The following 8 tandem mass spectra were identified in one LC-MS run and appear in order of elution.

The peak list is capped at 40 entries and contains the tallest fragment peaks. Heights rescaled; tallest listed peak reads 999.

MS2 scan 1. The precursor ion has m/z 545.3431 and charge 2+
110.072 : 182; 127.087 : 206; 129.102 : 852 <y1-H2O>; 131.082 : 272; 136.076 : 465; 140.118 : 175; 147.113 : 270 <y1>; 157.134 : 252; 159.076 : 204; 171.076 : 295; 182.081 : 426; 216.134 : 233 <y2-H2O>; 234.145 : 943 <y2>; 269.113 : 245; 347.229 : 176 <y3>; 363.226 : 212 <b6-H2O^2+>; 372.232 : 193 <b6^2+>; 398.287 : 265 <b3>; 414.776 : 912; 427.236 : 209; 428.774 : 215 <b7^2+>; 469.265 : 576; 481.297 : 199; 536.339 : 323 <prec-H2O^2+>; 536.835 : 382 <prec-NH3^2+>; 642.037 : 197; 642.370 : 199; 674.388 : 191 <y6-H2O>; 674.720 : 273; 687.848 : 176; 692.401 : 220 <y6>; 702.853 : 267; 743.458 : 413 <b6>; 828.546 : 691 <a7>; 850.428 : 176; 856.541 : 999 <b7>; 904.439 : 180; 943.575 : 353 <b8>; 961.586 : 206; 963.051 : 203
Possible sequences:
- RLKPTFISK, 95%
Elemental formula: C51H88N14O12 | Calculated mass: 1088.6706 Da | Order taken from the database: R1-K3, P4-F6

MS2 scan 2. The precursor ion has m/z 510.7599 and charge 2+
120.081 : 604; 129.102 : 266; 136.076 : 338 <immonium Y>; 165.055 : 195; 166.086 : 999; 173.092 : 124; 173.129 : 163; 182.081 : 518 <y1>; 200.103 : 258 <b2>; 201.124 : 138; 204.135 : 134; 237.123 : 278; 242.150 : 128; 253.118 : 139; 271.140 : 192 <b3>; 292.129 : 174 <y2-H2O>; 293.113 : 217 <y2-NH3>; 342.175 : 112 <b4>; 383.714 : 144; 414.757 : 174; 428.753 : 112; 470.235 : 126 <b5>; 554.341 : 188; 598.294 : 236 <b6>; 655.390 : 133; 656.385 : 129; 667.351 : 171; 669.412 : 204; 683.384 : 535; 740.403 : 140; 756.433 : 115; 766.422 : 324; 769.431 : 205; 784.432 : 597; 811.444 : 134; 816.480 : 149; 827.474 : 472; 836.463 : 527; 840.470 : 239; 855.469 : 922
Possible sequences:
- AQAAQQLQY, 99%
Elemental formula: C44H69N13O15 | Calculated mass: 1019.5036 Da | Order taken from the database: A1-Q2, L7-Q8

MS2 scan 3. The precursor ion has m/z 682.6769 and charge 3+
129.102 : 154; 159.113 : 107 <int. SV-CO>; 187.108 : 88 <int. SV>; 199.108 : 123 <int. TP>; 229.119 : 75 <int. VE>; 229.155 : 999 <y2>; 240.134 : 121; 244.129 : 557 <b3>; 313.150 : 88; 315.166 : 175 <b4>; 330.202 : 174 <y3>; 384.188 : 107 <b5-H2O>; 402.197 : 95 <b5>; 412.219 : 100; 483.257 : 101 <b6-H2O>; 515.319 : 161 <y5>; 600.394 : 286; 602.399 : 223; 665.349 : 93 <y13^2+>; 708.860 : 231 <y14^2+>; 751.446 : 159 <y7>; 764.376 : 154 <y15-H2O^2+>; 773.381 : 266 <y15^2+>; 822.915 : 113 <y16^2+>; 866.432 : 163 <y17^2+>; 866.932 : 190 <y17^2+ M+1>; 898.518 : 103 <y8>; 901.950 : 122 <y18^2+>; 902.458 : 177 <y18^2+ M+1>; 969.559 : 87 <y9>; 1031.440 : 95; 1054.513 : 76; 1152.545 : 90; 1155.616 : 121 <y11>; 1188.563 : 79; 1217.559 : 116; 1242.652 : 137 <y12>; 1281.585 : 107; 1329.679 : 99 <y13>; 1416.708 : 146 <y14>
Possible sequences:
- SGVASVESSSGEAFHVGKTPI, 99%
Elemental formula: C88H140N24O32 | Calculated mass: 2045.0065 Da | Order taken from the database: S1-V3, G11-E12, H15-V16, G17-K18, P20-I21

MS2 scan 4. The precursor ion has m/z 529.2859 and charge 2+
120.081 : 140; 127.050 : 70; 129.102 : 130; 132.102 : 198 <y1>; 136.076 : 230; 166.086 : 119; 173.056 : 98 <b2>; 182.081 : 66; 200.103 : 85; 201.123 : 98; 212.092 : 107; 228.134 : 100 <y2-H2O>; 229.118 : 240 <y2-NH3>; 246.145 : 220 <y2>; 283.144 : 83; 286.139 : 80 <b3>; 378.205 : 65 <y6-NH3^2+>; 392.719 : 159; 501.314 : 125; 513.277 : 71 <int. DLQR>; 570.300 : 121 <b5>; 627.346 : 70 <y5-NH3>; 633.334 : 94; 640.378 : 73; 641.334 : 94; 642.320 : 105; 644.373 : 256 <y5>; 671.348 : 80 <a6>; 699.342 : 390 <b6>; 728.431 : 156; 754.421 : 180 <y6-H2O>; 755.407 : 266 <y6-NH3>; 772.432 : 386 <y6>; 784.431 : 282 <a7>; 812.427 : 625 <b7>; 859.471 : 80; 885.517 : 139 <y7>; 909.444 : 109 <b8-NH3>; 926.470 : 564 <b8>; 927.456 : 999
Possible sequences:
- GDLQRELNL, 99%
Elemental formula: C44H76N14O16 | Calculated mass: 1056.5564 Da | Order taken from the database: G1-D2

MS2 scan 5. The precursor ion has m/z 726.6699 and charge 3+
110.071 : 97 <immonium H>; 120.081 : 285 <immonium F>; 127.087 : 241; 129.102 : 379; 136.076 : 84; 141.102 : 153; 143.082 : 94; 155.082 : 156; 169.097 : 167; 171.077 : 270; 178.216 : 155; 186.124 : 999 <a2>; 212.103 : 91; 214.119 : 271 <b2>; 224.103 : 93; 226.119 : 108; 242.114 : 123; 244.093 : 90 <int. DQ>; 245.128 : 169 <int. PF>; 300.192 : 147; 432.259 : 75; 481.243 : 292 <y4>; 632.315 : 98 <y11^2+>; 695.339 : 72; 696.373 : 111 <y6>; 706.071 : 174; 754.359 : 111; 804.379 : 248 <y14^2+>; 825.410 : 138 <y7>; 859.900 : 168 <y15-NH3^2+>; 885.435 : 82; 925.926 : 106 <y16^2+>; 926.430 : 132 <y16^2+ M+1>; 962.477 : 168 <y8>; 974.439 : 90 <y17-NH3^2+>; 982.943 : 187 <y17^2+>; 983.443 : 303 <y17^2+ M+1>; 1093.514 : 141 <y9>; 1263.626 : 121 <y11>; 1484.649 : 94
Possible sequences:
- NVNDQTNEGIMHESKPFFA, 99%
Elemental formula: C94H140N26O32S | Calculated mass: 2176.9848 Da | Order taken from the database: N1-V2, D4-Q5, T6-E8, G9-I10, S14-K15, P16-A19

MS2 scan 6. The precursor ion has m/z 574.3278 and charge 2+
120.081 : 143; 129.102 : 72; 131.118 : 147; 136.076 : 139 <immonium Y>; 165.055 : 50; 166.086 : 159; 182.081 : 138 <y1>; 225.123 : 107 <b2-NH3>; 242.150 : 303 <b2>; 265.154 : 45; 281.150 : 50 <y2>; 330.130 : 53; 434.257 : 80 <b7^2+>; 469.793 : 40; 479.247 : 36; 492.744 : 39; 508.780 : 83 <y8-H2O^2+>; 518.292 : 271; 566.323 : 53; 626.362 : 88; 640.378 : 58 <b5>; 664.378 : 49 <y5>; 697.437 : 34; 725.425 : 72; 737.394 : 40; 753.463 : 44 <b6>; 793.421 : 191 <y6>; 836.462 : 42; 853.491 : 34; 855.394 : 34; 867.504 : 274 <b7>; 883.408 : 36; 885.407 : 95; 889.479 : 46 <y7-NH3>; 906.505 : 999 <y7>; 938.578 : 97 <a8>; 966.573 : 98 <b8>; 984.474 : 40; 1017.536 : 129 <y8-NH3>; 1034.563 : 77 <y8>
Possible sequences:
- LQLERINVY, 99%
Elemental formula: C52H86N14O15 | Calculated mass: 1146.6397 Da | Order taken from the database: none

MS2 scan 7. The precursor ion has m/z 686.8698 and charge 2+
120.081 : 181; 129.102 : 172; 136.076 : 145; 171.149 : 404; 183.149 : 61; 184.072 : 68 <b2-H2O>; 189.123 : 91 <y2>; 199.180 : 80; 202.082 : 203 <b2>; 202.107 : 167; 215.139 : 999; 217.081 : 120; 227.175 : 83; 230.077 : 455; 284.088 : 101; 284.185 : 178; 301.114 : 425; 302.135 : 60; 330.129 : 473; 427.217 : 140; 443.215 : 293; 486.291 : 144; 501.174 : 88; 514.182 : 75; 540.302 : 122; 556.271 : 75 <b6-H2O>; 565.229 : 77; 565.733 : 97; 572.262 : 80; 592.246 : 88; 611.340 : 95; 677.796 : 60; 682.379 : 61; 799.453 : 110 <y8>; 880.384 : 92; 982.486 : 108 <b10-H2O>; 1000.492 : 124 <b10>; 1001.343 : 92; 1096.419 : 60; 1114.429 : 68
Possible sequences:
- SNTSALPISEIAAV, 90%
Elemental formula: C59H101N15O22 | Calculated mass: 1371.7246 Da | Order taken from the database: S1-N2, T3-L6, P7-E10, I11-A12, A13-V14

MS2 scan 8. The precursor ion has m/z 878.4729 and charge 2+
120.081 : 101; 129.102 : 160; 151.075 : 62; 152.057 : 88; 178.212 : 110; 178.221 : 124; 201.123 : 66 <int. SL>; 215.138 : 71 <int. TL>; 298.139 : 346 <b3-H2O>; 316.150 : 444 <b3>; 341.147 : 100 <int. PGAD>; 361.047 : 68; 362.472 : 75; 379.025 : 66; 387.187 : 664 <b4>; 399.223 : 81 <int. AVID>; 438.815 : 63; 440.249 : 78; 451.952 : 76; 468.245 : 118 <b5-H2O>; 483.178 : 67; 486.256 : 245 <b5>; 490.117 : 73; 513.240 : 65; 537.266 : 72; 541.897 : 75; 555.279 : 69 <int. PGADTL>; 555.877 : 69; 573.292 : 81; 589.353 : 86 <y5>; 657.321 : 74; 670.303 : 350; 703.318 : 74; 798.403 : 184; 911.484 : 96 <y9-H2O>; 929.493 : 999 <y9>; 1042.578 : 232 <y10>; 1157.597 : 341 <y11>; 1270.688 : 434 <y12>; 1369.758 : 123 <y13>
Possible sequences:
- DSLAVIDIPGADTLDKL, 90%
Elemental formula: C77H130N18O28 | Calculated mass: 1754.9302 Da | Order taken from the database: D1-L3, P9-D12, T13-L17

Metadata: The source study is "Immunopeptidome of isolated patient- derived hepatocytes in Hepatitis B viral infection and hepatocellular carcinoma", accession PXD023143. Sample origin: Homo sapiens. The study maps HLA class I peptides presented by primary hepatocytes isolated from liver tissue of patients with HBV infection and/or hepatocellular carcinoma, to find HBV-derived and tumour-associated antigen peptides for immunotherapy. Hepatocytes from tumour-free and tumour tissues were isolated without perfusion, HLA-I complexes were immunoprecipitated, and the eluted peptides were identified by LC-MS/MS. Experimental condition: extract: HLA-I bound peptides (immunoprecipitation). The peptides under study were measured in the absence of a protease digestion step. Run on Orbitrap Fusion Lumos, fragmented with HCD.